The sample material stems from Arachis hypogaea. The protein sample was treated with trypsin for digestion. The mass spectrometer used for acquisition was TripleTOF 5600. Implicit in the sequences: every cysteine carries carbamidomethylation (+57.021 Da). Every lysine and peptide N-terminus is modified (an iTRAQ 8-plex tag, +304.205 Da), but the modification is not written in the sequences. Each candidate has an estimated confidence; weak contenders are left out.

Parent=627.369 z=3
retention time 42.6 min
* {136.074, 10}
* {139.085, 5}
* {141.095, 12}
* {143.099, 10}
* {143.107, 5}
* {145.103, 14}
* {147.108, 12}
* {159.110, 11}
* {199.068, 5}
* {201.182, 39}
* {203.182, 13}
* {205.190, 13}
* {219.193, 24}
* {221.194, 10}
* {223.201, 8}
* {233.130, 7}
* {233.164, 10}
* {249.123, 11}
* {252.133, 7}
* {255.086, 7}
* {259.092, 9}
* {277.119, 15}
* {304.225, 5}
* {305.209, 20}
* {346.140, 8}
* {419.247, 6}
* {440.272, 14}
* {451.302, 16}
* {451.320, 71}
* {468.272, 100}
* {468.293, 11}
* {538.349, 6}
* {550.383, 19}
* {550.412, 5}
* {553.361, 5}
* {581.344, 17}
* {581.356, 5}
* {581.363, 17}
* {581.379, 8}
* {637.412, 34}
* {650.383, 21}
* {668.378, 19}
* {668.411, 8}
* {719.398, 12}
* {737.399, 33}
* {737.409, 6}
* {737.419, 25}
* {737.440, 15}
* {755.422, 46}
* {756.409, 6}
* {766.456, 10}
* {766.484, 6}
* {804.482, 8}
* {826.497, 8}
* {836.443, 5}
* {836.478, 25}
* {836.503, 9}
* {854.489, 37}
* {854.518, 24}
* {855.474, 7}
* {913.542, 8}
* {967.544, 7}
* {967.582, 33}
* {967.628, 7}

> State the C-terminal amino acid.
It is lysine (K).

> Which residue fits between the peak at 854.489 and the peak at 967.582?
Measured gap 113.093 versus residue mass 113.084: a match to leucine or isoleucine (L/I).

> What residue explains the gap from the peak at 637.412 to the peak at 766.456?
gap=129.044; residue=glutamate (E); residue mass=129.043

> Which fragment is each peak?
468.272 b1; 451.320 y1; 755.422 b4; 854.489 b5; 637.412 y3; 967.582 b6; 836.478 b5-H2O; 650.383 y9 2+; 550.383 y2; 581.363 b2; 277.119 internal FE; 249.123 internal FE-CO; 766.456 y4; 136.074 imm(Y); 913.542 y5; 826.497 a5; 737.409 b4-H2O; 553.361 a2

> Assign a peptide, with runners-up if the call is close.
#1 YLSSVLFESVK - 99%